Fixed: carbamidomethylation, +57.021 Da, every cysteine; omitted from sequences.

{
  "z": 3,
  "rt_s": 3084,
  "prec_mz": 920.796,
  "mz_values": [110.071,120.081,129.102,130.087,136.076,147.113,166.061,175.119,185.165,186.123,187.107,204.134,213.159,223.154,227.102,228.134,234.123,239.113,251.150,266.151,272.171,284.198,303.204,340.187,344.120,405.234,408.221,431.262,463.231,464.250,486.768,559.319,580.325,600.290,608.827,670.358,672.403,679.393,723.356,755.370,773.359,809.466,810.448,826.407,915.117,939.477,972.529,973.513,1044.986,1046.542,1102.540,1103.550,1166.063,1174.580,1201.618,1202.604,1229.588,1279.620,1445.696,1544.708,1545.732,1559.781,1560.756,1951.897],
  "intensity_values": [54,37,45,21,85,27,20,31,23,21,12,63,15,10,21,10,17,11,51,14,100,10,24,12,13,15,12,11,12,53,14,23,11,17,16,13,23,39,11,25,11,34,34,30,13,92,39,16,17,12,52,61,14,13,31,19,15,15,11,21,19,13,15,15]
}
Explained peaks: 147.113 [y1 +K] | 204.134 [y2 +G] | 303.204 [y3 +V] | 431.262 [y4 +Q] | 559.319 [y5 +Q] | 672.403 [y6 +I] | 809.466 [y7 +H] | 405.234 [y7(2+)] | 972.529 [y8 +Y] | 486.768 [y8(2+)] | 1103.550 [y9 +M] | 608.827 [y10(2+) +L] | 1445.696 [y13 +GGD] | 723.356 [y13(2+)] | 1559.781 [y14 +N] | 580.325 [b4] | 679.393 [b5 +V] | 939.477 [b7 +ME] | 1102.540 [b8 +Y] | 1201.618 [b9 +V] | 1544.708 [b13] | 1951.897 [b16 +LMY] | 1044.986 [b17(2+) +H] | 1229.588 [b20(2+) +IQQ] | 129.102 [y1-H2O] | 130.087 [y1-NH3] | 186.123 [y2-H2O] | 187.107 [y2-NH3] | 915.117 [prec-NH3(3+)] | 223.154 [internal HI-CO] | 228.134 [internal QV] | 251.150 [internal HI] | 344.120 [internal NGGD] | 110.071 [imm H] | 120.081 [imm F] | 136.076 [imm Y]
Potential peptides:
- RLYFVMEYVNGGDLMYHIQQVGK - confident, 99%
Modifications: none
Formula: C126H190N32O34S2
Calculated mass: 2759.3564 Da
Cleavages seen: 16 of 22
Stretches of unproven order: R1-F4, M6-E7, G11-D13

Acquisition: The sample was prepared from Homo sapiens. Fragmentation: HCD.